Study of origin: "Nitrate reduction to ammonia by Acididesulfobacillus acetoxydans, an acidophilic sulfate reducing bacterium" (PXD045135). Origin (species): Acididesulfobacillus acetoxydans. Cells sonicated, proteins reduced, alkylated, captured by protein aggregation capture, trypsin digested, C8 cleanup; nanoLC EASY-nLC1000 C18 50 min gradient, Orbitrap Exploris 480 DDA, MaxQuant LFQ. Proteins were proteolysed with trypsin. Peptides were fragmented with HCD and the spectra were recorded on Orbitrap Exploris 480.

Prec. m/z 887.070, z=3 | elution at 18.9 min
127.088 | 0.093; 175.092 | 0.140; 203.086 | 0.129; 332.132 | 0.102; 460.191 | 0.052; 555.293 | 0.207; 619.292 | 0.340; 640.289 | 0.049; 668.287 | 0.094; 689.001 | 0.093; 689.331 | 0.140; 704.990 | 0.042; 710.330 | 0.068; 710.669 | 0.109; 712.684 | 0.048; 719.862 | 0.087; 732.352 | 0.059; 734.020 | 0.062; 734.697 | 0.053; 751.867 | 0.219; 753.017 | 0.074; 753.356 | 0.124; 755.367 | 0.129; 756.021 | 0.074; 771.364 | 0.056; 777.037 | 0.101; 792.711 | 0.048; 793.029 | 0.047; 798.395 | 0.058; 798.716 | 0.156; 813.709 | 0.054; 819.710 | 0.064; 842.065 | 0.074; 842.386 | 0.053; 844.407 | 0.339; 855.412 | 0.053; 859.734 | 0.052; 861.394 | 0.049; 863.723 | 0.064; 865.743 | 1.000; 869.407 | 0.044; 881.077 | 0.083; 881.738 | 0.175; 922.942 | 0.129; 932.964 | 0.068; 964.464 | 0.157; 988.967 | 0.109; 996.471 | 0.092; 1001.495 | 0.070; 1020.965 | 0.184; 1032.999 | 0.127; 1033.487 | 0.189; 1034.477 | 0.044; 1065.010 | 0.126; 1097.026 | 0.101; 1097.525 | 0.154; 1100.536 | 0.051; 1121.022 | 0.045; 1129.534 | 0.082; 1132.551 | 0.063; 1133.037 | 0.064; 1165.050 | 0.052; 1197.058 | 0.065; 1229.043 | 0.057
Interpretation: AMEAGAHM(+15.99)INDQWGLQRDPEM(+15.99)AR
Certainty: very likely
Close rivals: none
Modified residues: oxidation on M8 and oxidation on M21 | Calculated mass: 2658.1737 Da | Explained intensity: 47% | Backbone bonds with an ion: 8 of 22 | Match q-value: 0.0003 | Precursor neutral mass: 2658.188 Da
Explained peaks:
127.088 | 0.093 (unknown); 175.092 | 0.140 (a2); 203.086 | 0.129 (b2); 332.132 | 0.102 (b3); 460.191 | 0.052 (b5); 555.293 | 0.207 (y5-CH4SO); 619.292 | 0.340 (y5); 640.289 | 0.049 (a7); 668.287 | 0.094 (b7); 689.001 | 0.093 (unknown); 689.331 | 0.140 (unknown); 704.990 | 0.042 (unknown); 710.330 | 0.068 (unknown); 710.669 | 0.109 (unknown); 712.684 | 0.048 (unknown); 719.862 | 0.087 (unknown); 732.352 | 0.059 (unknown); 734.020 | 0.062 (unknown); 734.697 | 0.053 (unknown); 751.867 | 0.219 (y12++); 753.017 | 0.074 (unknown); 753.356 | 0.124 (unknown); 755.367 | 0.129 (unknown); 756.021 | 0.074 (unknown); 771.364 | 0.056 (unknown); 777.037 | 0.101 (unknown); 792.711 | 0.048 (unknown); 793.029 | 0.047 (unknown); 798.395 | 0.058 (unknown); 798.716 | 0.156 (unknown); 813.709 | 0.054 (unknown); 819.710 | 0.064 (y21+++); 842.065 | 0.074 (unknown); 842.386 | 0.053 (unknown); 844.407 | 0.339 (unknown); 855.412 | 0.053 (unknown); 859.734 | 0.052 (unknown); 861.394 | 0.049 (unknown); 863.723 | 0.064 (unknown); 865.743 | 1.000 (precursor-CH4SO+++); 869.407 | 0.044 (unknown); 881.077 | 0.083 (precursor-H2O+++); 881.738 | 0.175 (unknown); 922.942 | 0.129 (y15++); 932.964 | 0.068 (unknown); 964.464 | 0.157 (y16-CH4SO++); 988.967 | 0.109 (unknown); 996.471 | 0.092 (y16++); 1001.495 | 0.070 (unknown); 1020.965 | 0.184 (b18++); 1032.999 | 0.127 (y17-CH4SO++); 1033.487 | 0.189 (unknown); 1034.477 | 0.044 (unknown); 1065.010 | 0.126 (y17++); 1097.026 | 0.101 (unknown); 1097.525 | 0.154 (unknown); 1100.536 | 0.051 (unknown); 1121.022 | 0.045 (unknown); 1129.534 | 0.082 (unknown); 1132.551 | 0.063 (unknown); 1133.037 | 0.064 (unknown); 1165.050 | 0.052 (unknown); 1197.058 | 0.065 (y21-CH4SO++); 1229.043 | 0.057 (y21++)